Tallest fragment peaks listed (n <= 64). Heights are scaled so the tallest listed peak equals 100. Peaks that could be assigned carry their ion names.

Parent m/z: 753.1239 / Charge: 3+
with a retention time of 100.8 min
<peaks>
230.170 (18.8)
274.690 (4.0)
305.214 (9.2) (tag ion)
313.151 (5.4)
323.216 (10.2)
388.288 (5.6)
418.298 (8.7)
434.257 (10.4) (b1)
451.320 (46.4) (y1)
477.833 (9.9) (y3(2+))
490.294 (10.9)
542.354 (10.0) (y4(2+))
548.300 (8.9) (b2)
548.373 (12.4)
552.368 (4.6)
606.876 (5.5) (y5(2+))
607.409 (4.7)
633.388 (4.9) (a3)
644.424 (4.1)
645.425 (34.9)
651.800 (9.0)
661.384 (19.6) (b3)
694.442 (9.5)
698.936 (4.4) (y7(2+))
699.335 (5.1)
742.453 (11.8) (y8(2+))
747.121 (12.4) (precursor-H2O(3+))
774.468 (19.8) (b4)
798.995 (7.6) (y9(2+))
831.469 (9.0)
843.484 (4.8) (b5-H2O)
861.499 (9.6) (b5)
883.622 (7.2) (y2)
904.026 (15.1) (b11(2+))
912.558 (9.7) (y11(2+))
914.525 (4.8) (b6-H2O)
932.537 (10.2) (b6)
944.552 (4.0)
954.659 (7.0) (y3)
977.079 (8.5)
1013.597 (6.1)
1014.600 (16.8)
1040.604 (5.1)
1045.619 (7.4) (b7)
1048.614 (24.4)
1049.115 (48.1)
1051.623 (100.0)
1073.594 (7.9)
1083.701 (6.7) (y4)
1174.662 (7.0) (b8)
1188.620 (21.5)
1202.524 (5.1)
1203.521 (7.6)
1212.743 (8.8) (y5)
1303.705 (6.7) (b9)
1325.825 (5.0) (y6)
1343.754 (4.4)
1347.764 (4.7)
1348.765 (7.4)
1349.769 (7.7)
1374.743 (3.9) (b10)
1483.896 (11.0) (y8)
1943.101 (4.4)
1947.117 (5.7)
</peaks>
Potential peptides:
1) [+304.2071]-ENLISALEEAK[+304.2071]K[+304.2071] [secure, 99%]
Mods: a TMTpro tag on the N-terminus, a TMTpro tag on K11 and a TMTpro tag on K12 | Molecular formula: C82[13C]21H176N18[15N]6O30 | Error: -0.5 ppm | Bond coverage: 11 of 11 | Species: Homo sapiens | Measured neutral mass: 2256.350 Da
Likely co-fragmented peptide: [+304.2071]-NAPPFLEDPSQLPPK[+304.2071] (3+), giving b2 490.29, y2 548.37, y3 645.43, b5 831.47, b6 944.55, b7 1073.59, b8 1188.62

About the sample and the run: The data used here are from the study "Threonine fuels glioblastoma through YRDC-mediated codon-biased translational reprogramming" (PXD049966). Taxonomy: Homo sapiens. Experimental condition: strain: GSC456; material: glioblastoma stem cells; health: glioblastoma; fraction: 04. Protease for the digest: trypsin. Tandem mass spectra were obtained on Orbitrap Fusion Lumos by means of HCD fragmentation.